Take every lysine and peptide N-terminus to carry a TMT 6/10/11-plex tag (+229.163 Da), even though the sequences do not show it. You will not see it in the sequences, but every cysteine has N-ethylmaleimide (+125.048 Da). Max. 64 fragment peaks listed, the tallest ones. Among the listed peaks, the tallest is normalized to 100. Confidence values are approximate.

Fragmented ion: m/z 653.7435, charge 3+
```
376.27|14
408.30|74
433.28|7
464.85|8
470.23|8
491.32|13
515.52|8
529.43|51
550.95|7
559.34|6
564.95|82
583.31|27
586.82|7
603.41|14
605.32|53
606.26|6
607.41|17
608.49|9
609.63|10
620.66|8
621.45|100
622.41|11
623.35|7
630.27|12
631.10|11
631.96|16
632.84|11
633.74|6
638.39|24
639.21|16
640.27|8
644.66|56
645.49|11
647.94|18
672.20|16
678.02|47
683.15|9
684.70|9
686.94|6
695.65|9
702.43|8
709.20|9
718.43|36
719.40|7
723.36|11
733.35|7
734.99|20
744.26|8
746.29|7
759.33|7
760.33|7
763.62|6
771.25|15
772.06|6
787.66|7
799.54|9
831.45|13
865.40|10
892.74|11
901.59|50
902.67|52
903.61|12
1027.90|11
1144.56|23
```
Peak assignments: 376.27 [y1 +K] | 491.32 [y2 +S[Formyl]] | 605.32 [y3 +N] | 718.43 [y4 +L] | 831.45 [y5 +L] | 902.67 [y6 +A] | 1144.56 [y8 +LE] | 630.27 [y9^2+ +D] | 408.30 [b3^2+ +LKD] | 464.85 [b4^2+ +L] | 529.43 [b5^2+ +E] | 564.95 [b6^2+ +A] | 621.45 [b7^2+ +L] | 678.02 [b8^2+ +L] | 734.99 [b9^2+ +N] | 787.66 [a3] | 647.94 [prec-18^3+] | 606.26 [y3 M+1] | 719.40 [y4 M+1] | 903.61 [y6 M+1]
Shortlist: {"LKDLEALLNS[Formyl]K": "probable, 90%"}
Modifications: formylation on S10
Chemical formula: C80[13C]12H158N17[15N]3O25
Monoisotopic mass: 1958.2021 Da
Precursor mass error: +3.4 ppm
Intensity explained: 55%
Bonds covered: 9 of 10
Protein match: Prelamin-A/C (Lmna, P48678)
Residues: 134-144
Precursor neutral mass: 1958.209 Da

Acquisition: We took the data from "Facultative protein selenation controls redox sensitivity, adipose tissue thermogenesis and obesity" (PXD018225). Species of origin: Mus musculus. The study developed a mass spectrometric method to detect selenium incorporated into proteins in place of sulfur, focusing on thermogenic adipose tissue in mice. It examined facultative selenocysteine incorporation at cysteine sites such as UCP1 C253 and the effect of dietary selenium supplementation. The proteins had been digested by trypsin. Instrument: LTQ Orbitrap Velos (fragmentation by CID). Low-resolution MS/MS; allow 0.5 m/z on fragment masses.